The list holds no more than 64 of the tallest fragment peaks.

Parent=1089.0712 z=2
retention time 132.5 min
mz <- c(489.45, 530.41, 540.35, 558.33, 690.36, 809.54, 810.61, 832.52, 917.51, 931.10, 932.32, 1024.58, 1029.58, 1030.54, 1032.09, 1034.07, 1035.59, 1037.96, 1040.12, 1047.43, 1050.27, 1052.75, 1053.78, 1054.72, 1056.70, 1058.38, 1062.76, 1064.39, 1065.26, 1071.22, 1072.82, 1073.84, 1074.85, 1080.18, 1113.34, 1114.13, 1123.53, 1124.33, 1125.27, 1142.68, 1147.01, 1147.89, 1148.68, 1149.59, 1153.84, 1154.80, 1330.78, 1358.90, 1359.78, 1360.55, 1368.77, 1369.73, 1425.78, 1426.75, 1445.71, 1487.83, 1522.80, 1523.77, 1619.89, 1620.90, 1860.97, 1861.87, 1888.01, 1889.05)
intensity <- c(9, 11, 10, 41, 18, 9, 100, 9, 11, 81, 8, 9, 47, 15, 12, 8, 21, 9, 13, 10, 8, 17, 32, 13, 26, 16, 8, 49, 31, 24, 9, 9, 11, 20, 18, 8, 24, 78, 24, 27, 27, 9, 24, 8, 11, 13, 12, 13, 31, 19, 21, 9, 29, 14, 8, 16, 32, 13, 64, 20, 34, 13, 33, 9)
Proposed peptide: (tmt)-SPGSPPGPELPIETALDDR
Probability correct: 0.99
Other contenders: n/a
Calculated monoisotopic mass: 2176.1215 Da
Precursor mass error: +2.9 ppm
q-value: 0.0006
From protein: Partitioning defective 3 homolog (PARD3, Q8TEW0)
Measured neutral mass: 2176.128 Da
Order not fixed by the main ion series: P2-S4, P8-E9, P11-I12, T14-D17, D18-R19
Ions assigned:
  810.61 y15 2+
  931.10 y18 2+
  1619.89 y15
  1029.58 y9
  558.33 b4
  1860.97 y18
  1888.01 b17
  1522.80 y14
  1425.78 y13
  1142.68 y10
  1148.68 b10
  1035.59 b9
  1368.77 y12
  1080.18 p-H2O 2+
  1620.90 y15 isotope
  690.36 y6
  1487.83 b13
  1030.54 y9 isotope
  1426.75 y13 isotope
  1523.77 y14 isotope
  1358.90 b12
  1861.87 y18 isotope
  1330.78 a12
  530.41 a4
  540.35 b4-H2O
  809.54 b7
  1889.05 b17 isotope
  1369.73 y12 isotope
  1149.59 b10 isotope

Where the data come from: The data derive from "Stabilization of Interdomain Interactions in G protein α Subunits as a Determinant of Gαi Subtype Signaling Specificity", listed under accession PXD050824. The sample comes from Homo sapiens. The protease here was trypsin. Instrument: Orbitrap Fusion; fragmentation: CID. Fragment masses are of low resolution, good to about 0.5 m/z.